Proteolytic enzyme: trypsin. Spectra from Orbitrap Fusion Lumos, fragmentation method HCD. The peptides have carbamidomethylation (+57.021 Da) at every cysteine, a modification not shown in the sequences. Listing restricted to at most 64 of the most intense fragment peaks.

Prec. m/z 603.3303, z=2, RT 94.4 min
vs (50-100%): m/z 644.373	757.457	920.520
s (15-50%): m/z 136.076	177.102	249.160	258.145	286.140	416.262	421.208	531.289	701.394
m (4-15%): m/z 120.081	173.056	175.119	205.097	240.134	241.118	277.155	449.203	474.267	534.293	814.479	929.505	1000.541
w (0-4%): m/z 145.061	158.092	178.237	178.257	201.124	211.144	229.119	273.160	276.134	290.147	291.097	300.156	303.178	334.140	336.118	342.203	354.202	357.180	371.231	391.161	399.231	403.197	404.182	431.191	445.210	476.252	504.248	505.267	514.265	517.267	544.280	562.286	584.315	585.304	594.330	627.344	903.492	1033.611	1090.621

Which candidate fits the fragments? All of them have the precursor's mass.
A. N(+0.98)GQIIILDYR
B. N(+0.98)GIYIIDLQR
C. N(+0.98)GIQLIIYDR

Best fit: B
Matched b and y ions by option: 4 for A, 13 for B and 7 for C.

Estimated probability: 0.99
Peak assignments: [(175.119, "y1"), (303.178, "y2"), (416.262, "y3"), (531.289, "y4"), (644.373, "y5"), (757.457, "y6"), (920.520, "y7"), (1033.611, "y8"), (1090.621, "y9"), (173.056, "b2"), (286.140, "b3"), (449.203, "b4"), (562.286, "b5"), (158.092, "y1-NH3"), (399.231, "y3-NH3"), (514.265, "y4-NH3"), (627.344, "y5-NH3"), (431.191, "b4-H2O"), (544.280, "b5-H2O"), (145.061, "a2"), (258.145, "a3"), (421.208, "a4"), (534.293, "a5"), (594.330, "precursor-H2O 2+"), (201.124, "int. ID-CO"), (229.119, "int. ID"), (249.160, "int. IY-CO"), (277.155, "int. IY"), (342.203, "int. IID"), (357.180, "int. DLQ"), (505.267, "int. YIID"), (136.076, "imm. Y")]